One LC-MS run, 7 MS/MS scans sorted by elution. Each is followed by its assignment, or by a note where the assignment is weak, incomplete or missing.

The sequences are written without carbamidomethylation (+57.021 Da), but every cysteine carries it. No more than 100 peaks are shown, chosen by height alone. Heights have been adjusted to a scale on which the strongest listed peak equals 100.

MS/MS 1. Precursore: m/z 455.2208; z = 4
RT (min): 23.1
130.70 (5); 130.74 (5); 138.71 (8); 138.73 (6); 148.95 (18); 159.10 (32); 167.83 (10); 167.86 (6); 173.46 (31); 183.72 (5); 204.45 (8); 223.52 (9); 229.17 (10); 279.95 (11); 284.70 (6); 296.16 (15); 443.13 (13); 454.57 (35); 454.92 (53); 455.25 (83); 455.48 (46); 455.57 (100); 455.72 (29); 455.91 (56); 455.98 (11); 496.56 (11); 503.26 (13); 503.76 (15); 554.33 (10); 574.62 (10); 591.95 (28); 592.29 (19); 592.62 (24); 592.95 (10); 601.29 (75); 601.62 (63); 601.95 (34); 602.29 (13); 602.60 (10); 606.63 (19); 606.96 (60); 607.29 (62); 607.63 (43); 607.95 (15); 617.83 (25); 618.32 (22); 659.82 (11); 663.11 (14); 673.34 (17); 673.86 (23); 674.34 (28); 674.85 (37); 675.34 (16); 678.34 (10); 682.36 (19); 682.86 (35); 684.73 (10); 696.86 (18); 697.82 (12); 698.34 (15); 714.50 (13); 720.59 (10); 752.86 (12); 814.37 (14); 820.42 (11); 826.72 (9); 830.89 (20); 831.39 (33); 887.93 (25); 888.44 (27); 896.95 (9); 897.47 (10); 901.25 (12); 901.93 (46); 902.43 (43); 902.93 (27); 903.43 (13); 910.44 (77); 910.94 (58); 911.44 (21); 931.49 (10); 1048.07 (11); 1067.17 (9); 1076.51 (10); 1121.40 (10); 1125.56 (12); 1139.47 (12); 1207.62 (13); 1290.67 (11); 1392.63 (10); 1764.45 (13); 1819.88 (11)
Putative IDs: none found
Measured neutral mass: 1816.854 Da

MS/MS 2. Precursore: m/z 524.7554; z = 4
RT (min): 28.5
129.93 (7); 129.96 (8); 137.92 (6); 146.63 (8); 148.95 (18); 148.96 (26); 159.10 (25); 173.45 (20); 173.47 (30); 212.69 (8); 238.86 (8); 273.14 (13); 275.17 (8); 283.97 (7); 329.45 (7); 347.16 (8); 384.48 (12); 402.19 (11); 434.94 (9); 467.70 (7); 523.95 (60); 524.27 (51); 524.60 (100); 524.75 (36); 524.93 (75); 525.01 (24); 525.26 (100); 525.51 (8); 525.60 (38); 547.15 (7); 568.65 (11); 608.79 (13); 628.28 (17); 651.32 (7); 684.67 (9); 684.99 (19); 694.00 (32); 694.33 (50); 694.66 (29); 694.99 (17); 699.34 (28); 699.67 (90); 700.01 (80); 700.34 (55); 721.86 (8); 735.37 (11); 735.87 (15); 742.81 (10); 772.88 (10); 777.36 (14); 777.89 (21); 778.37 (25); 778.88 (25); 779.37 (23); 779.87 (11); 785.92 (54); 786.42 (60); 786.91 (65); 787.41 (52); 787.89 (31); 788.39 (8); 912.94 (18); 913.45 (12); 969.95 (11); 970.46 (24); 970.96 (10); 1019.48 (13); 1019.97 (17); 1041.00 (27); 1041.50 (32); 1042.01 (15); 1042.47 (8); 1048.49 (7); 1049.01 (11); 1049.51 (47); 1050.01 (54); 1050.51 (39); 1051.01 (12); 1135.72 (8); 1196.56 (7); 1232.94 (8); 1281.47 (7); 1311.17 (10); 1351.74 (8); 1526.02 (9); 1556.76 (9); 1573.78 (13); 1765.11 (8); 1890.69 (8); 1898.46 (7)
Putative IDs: not identified
Measured neutral mass: 2094.992 Da

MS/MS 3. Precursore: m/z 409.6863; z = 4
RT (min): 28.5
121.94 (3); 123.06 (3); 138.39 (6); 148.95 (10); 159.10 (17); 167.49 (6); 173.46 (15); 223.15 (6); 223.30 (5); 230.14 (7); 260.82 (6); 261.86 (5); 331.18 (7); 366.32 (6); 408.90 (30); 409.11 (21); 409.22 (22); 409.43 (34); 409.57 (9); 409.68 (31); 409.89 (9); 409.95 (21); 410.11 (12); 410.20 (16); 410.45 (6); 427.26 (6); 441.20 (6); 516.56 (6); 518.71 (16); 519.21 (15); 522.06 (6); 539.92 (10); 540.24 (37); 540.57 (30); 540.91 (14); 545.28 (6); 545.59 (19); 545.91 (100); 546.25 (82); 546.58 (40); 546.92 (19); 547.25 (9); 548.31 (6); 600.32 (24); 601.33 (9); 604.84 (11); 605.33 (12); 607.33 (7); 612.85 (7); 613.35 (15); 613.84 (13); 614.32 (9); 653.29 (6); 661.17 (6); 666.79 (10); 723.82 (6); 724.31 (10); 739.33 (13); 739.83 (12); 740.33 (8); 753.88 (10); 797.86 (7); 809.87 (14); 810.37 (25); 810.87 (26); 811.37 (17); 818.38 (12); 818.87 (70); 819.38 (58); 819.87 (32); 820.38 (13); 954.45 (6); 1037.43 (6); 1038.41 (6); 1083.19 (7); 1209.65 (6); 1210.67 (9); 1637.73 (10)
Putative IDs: none found
Measured neutral mass: 1634.716 Da

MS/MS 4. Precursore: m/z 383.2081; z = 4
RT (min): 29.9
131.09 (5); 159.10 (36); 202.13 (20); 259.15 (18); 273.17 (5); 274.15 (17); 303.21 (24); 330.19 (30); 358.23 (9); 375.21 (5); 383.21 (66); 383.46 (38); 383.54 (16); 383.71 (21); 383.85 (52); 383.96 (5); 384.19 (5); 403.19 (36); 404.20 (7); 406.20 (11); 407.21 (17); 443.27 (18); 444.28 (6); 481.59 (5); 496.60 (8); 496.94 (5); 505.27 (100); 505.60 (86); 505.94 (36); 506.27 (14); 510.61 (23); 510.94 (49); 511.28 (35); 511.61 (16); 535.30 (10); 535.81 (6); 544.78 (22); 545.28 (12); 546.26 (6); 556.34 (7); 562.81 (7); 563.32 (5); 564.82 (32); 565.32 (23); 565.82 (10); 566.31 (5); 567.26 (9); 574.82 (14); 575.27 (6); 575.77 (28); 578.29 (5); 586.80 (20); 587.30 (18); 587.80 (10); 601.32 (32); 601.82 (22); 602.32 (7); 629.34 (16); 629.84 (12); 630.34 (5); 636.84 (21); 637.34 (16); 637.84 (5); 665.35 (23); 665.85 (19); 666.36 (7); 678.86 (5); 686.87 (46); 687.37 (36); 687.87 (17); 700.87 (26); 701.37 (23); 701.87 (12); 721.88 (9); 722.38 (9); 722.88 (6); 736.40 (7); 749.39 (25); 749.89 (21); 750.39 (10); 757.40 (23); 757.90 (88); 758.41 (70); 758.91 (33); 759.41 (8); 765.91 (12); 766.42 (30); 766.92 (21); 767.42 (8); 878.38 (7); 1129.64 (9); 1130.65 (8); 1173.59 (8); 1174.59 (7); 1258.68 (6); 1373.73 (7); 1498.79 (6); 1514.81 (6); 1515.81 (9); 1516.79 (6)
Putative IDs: unassigned
Measured neutral mass: 1528.803 Da

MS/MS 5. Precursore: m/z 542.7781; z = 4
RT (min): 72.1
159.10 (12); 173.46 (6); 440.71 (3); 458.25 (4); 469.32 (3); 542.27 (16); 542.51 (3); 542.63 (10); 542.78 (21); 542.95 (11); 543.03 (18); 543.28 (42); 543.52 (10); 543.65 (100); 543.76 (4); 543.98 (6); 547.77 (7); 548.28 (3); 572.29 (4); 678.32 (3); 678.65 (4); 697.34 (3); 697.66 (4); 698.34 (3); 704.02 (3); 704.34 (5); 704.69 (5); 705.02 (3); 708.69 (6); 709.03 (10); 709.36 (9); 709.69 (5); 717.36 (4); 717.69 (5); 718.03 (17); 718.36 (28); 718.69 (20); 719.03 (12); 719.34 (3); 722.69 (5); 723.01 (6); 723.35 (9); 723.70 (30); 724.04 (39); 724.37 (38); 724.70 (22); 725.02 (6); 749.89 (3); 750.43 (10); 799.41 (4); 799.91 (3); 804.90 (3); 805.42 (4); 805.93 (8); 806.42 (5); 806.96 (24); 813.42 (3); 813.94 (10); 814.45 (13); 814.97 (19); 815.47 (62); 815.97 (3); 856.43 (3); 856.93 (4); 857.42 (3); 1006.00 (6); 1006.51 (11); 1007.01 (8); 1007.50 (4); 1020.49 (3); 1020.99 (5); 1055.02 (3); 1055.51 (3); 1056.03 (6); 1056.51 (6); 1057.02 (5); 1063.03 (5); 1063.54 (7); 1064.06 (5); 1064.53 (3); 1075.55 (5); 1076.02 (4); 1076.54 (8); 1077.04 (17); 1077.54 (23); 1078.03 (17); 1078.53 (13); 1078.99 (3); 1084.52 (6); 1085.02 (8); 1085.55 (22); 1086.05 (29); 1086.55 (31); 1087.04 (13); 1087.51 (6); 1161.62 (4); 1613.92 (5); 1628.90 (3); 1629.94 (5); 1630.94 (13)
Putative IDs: unidentified
Measured neutral mass: 2167.083 Da

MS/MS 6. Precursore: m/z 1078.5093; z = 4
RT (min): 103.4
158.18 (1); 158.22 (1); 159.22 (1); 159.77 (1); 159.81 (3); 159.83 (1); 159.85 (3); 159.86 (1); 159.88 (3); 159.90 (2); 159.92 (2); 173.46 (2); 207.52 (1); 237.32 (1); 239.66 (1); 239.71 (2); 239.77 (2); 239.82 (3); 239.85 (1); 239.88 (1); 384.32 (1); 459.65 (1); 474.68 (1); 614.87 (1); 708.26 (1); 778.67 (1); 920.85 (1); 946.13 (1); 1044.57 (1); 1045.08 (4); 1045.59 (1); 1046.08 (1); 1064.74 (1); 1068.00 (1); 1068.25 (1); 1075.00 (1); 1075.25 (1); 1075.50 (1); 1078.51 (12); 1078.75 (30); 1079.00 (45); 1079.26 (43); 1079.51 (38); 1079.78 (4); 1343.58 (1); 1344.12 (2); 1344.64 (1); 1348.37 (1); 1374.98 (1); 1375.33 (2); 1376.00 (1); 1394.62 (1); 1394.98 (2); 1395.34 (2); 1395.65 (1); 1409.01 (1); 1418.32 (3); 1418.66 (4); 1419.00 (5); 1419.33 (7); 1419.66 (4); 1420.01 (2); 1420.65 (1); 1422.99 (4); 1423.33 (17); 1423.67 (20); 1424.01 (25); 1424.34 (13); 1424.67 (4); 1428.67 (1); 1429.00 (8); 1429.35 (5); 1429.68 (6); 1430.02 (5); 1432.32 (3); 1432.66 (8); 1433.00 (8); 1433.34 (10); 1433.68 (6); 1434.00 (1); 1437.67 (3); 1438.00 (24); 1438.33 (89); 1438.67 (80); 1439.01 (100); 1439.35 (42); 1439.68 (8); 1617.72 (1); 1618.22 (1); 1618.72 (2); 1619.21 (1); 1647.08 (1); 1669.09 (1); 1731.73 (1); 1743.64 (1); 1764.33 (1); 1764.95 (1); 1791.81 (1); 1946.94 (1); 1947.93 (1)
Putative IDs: unassigned
Measured neutral mass: 4310.008 Da

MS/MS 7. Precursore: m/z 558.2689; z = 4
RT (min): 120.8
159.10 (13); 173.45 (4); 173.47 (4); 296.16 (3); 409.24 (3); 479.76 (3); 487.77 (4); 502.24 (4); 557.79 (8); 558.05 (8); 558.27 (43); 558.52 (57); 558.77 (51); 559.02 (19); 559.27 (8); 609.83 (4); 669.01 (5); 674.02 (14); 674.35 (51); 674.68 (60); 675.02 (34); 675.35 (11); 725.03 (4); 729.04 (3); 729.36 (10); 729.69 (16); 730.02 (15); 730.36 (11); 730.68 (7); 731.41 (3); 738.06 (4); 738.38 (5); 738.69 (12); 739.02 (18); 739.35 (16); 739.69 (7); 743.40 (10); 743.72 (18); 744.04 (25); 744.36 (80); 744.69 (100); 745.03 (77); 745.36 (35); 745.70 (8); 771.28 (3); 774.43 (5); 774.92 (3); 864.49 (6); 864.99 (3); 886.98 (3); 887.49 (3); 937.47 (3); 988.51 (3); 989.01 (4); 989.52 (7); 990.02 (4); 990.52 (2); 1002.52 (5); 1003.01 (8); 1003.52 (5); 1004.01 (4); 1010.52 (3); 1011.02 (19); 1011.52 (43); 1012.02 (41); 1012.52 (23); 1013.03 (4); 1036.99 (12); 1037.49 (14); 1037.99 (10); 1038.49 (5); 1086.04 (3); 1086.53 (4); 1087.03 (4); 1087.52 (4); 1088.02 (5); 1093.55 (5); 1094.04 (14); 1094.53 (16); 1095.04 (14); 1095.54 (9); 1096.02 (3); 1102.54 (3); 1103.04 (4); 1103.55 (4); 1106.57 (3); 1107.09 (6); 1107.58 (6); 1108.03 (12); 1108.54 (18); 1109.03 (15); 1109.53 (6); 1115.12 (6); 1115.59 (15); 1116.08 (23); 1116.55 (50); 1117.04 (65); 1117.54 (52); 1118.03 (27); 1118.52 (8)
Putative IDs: no peptide assigned
Measured neutral mass: 2229.046 Da

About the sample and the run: The sample material stems from Mus musculus. Cross-linking mass spectrometry with the MS-cleavable cross-linker DSSO was used to map protein-protein interactions and complex architecture in synaptosome and microsome fractions from mouse hippocampus and cerebellum. Each preparation was fractionated by strong cation exchange and the later, higher-charged fractions were analysed by LC-MS. The peptides come from proteins digested with trypsin. Measured on LTQ Orbitrap Elite (ETD).